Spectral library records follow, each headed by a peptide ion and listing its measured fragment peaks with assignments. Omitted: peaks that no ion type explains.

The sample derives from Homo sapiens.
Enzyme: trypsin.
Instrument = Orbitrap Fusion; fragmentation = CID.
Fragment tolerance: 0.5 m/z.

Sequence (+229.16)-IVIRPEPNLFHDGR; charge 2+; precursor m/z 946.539
mass=442.3, height=69 = b2
mass=555.3, height=37 = b3
mass=669.4, height=90 = y11++
mass=694.4, height=50 = b4-NH3
mass=711.5, height=111 = b4
mass=744.3, height=26 = y6
mass=775.4, height=48 = y13++
mass=790.4, height=77 = b5-H2O
mass=831.0, height=162 = b12++
mass=920.4, height=92 = b6-NH3
mass=955.4, height=313 = y8
mass=1034.8, height=29 = b7
mass=1148.7, height=29 = b8
mass=1181.5, height=185 = y10
mass=1182.5, height=39 = y10 13C
mass=1261.7, height=31 = b9
mass=1408.9, height=78 = b10
mass=1545.8, height=60 = b11
mass=1660.9, height=999 = b12
mass=1661.9, height=130 = b12 13C
mass=1717.8, height=34 = b13
Assignment confidence: very strong

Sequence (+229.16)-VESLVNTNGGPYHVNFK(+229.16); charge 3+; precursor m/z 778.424
mass=376.1, height=497 = y1
mass=437.3, height=155 = y5++
mass=458.3, height=194 = b2
mass=523.3, height=358 = y2
mass=567.2, height=223 = y7++
mass=624.4, height=495 = y9++
mass=637.3, height=999 = y3
mass=638.4, height=187 = y3 13C
mass=658.3, height=171 = b4
mass=731.9, height=168 = y11++
mass=736.4, height=651 = y4
mass=737.3, height=185 = y4 13C
mass=757.5, height=734 = b5
mass=772.6, height=764 = precursor-H2O+++
mass=789.3, height=191 = y12++
mass=799.3, height=409 = b13++
mass=848.8, height=260 = b14++
mass=873.4, height=335 = y5
mass=874.3, height=193 = y5 13C
mass=906.1, height=162 = b15++
mass=938.8, height=360 = y15++
mass=979.5, height=366 = b16++
mass=1133.5, height=208 = y7
mass=1200.5, height=221 = b10
Assignment confidence: very strong